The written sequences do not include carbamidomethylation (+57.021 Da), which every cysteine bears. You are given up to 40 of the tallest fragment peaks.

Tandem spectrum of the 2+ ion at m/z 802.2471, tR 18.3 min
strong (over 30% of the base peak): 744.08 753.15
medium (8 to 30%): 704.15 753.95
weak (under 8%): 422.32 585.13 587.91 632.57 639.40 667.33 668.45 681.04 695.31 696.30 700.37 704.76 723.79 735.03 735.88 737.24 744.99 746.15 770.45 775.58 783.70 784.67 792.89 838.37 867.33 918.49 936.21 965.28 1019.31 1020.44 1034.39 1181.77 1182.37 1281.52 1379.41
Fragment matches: 753.15 (precursor-98^2+) | 1281.52 (y11-98) | 585.13 (y5) | 867.33 (y7) | 737.24 (b6) | 1379.41 (y11) | 422.32 (y4) | 1019.31 (b8) | 1020.44 (b8 isotope) | 1182.37 (b9)
Match: SHDS[Phospho]DDS[Phospho]DYTSSK (confidence 0.90); else S[Phospho]HDSDDS[Phospho]DYTSSK (confidence 0.10)
Modifications: phosphorylation on S4 and phosphorylation on S7; Formula: C56H84N16O35P2; Theoretical neutral mass: 1602.4760 Da; Mass error: +2.3 ppm; Cleavages seen: 4 of 12; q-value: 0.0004; Species: Mus musculus; Residues the ladder does not order: S1-H2, D3-D6, S7-D8, T10-K13

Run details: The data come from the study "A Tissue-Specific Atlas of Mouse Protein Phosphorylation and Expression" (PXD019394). In terms of species, the sample is from Mus musculus. Recorded for this sample: run type: fraction series; material: testis; extract: phosphopeptides, SCX-IMAC enrichment; fraction: 6. Digestion was done with trypsin. Which instrument and fragmentation? LTQ Orbitrap and CID. The fragment scans are low resolution (about ±0.5 m/z).